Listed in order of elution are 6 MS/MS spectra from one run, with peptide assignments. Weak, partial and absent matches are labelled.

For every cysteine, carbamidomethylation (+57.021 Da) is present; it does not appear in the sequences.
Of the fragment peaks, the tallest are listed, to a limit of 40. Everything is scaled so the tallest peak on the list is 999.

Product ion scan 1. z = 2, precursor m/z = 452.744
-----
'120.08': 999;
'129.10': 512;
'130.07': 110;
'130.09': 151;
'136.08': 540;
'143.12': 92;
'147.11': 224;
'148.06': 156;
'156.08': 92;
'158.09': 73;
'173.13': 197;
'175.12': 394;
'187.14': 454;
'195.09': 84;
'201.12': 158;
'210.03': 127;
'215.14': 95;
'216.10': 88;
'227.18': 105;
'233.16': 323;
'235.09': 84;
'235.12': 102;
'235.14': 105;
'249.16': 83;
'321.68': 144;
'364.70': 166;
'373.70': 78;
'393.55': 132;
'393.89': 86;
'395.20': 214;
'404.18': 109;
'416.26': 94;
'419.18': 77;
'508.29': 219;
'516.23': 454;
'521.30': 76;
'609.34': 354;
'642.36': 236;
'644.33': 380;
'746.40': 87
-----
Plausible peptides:
1. FLKPPSSE - 99%
Chemical formula: C42H65N9O13; Bond coverage: 5 of 7; Peptide ends: one end was not made by the enzyme
Fragment annotation: 148.06 y1, 235.09 y2, 419.18 y4, 516.23 y5, 644.33 y6, 235.14 b4-17^2, 233.16 a2, 120.08 imm(F)

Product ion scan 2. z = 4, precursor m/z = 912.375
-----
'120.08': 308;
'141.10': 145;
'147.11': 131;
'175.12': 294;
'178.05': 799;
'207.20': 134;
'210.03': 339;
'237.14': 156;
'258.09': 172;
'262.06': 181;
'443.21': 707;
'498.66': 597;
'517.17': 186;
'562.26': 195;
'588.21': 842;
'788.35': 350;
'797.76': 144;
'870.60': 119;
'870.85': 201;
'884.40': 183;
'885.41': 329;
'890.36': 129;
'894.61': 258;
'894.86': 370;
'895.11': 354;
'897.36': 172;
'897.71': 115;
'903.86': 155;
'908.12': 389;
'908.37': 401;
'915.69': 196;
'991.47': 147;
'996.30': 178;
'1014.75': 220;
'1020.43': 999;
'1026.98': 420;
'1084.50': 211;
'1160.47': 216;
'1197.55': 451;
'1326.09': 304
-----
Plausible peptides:
1. APGSCDPGTDPCPEDASTPRPPEASSSPPEGSQDR plus a potassium ion in place of a proton (+37.956 Da), site not determined - 40%
Fragment annotation: 175.12 y1, 562.26 y5, 788.35 y7, 885.41 y8, 443.21 y8^2, 991.47 y19^2, 1026.98 y20^2, 1084.50 y21^2, 1197.55 y23^2, 1326.09 y25^2, 884.40 y25^3, 1020.43 y29^3, 894.61 y34^4, 588.21 b6, 141.10 a2, 908.12 prec-17^4, 258.09 PC internal, 517.17 PGSCD internal, 894.86 y34^4 iso1, 895.11 y34^4 iso2, 908.37 prec-17^4 iso1

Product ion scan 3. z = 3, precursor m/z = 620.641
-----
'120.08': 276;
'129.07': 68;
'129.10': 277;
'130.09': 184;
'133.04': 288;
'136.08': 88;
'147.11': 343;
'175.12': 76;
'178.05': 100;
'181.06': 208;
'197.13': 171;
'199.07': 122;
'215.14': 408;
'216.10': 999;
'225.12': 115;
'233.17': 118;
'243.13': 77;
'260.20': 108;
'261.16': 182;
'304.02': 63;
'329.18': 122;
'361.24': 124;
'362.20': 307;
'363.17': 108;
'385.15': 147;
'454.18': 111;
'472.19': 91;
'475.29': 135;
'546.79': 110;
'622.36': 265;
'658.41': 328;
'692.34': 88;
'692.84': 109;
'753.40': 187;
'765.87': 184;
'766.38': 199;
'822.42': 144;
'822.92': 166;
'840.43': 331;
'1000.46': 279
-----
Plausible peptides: unassigned

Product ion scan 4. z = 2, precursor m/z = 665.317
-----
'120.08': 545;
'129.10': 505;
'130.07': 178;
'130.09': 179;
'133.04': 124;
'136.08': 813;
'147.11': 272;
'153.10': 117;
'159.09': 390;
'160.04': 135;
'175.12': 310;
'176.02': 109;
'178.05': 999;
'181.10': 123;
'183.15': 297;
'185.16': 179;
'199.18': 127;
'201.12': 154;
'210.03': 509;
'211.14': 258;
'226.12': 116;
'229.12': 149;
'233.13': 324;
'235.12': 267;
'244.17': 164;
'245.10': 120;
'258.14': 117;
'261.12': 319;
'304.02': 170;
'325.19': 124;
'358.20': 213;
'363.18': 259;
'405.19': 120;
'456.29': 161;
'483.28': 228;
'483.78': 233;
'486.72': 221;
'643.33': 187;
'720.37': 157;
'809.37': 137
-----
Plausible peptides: unknown

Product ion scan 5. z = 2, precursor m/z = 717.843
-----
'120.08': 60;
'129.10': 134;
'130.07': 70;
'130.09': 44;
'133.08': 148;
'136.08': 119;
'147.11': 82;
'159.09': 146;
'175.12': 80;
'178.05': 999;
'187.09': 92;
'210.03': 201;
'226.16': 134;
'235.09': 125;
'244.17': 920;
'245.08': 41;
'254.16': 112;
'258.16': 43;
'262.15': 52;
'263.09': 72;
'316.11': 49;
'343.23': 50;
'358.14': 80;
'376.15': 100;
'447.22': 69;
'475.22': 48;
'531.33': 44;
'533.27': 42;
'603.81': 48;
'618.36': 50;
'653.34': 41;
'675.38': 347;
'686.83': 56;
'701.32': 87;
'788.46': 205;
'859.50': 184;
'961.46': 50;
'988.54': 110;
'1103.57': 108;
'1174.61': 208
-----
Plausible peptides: no reliable match

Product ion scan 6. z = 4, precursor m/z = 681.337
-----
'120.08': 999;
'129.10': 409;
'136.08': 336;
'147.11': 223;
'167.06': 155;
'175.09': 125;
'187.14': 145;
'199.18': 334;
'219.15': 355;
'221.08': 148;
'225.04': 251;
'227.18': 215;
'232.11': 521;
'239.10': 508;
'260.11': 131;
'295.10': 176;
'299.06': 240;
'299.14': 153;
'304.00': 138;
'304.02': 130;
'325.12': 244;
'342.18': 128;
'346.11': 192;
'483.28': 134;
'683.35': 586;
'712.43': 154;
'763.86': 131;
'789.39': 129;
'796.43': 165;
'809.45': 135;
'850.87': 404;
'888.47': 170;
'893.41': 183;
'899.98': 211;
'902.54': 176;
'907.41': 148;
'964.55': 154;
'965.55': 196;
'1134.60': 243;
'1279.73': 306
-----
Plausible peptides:
1. CVGFTEADVSVLQAANILLPSNTHK and a calcium ion in place of two protons (+37.947 Da), position not fixed by the fragments - 40%
Fragment annotation: 147.11 y1, 683.35 y6, 342.18 y6^2, 796.43 y7, 260.11 b2, 129.10 y1-18, 232.11 a2, 120.08 imm(F)

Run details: This sample is of Homo sapiens origin. Sample conditions: material: oocyte (single cell); time: germinal vesicle stage; treatment: none (immature). The proteins were cleaved with trypsin. The mass spectrometer used was Q Exactive HF, with HCD as the fragmentation method.